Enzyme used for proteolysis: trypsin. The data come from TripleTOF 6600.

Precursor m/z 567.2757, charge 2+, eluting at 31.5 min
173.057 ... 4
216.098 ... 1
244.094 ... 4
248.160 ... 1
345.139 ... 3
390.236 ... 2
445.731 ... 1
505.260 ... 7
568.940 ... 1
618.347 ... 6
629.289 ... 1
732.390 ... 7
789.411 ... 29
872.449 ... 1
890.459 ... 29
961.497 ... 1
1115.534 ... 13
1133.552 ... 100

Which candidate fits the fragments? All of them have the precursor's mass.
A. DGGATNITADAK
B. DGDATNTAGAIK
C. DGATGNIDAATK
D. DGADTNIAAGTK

It's C: DGATGNIDAATK. Matched b and y fragment ions: 6 for A, 2 for B, 13 for C and 6 for D.

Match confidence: 0.99
Annotated peaks: 173.06 b2, 216.10 a3, 244.09 b3, 248.16 y2, 345.14 b4, 390.24 y4, 445.73 y9(2+), 505.26 y5, 618.35 y6, 629.29 b7, 732.39 y7, 789.41 y8, 872.45 y9-18, 890.46 y9, 961.50 y10, 1133.55 prec